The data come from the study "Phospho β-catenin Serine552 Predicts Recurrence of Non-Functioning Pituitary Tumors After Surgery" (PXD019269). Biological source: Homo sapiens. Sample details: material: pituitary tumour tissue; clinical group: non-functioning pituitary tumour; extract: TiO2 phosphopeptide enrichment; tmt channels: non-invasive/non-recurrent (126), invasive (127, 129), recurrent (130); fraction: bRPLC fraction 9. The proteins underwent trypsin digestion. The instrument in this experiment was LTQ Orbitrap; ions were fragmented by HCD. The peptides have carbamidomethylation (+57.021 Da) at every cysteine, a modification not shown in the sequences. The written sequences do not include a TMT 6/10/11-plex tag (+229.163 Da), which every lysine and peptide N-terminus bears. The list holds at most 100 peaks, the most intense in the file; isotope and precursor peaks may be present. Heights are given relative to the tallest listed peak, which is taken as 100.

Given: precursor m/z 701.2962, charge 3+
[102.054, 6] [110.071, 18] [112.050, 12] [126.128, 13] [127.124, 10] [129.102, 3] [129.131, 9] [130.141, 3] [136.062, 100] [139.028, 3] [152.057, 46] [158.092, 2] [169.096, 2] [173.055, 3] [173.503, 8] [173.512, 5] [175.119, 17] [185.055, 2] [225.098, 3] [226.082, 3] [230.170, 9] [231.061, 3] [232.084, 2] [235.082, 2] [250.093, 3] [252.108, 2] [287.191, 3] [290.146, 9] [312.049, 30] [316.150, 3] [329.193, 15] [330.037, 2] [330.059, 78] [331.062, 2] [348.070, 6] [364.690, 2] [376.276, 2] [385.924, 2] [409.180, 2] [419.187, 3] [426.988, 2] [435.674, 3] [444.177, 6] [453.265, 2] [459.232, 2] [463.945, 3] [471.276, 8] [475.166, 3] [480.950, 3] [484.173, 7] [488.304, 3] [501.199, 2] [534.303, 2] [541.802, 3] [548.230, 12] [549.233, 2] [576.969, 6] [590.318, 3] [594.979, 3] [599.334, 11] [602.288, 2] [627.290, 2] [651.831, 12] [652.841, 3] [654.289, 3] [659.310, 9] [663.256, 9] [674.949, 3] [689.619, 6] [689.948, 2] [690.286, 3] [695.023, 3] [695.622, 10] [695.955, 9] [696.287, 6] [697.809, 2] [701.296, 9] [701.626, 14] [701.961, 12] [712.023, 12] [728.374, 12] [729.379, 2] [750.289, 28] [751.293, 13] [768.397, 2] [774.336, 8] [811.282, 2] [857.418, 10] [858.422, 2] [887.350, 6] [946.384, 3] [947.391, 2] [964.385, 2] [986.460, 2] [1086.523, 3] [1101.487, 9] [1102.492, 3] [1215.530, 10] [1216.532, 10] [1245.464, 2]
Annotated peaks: y6 = 750.289, imm. H = 110.071, y1 = 175.119, precursor^3+ iso1 = 701.626, y6 iso1 = 751.293, reporter ion = 126.128, b5 = 728.374, precursor^3+ iso2 = 701.961, y4 = 548.230, b4 = 599.334, reporter ion = 127.124, b6 = 857.418, precursor-NH3^3+ = 695.622, b9 = 1215.530, b9 iso1 = 1216.532, reporter ion = 129.131, precursor-NH3^3+ iso1 = 695.955, b8 = 1101.487, whole tag = 230.170, y2 = 290.146, precursor^3+ = 701.296, y5 = 663.256, b3 = 471.276, y7 = 887.350, imm. E = 102.054, precursor-NH3^3+ iso2 = 696.287, y7^2+ = 444.177, reporter ion = 130.141, b8 iso1 = 1102.492, b1 = 287.191, y3 = 419.187, y1-NH3 = 158.092, y4 iso1 = 549.233, b6 iso1 = 858.422, b15^2+ = 964.385, b7 = 986.460, y10 = 1245.464, y8^2+ = 501.199, b5 iso1 = 729.379, b3-H2O = 453.265
Putative IDs: {"GPSQEEEDNHSDEEDR": "secure, 99%"}
PTMs: only the fixed ones
Mass error: -0.2 ppm
Share of listed intensity explained: 41%
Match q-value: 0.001
Species: Homo sapiens
Order taken from the database: P2-S3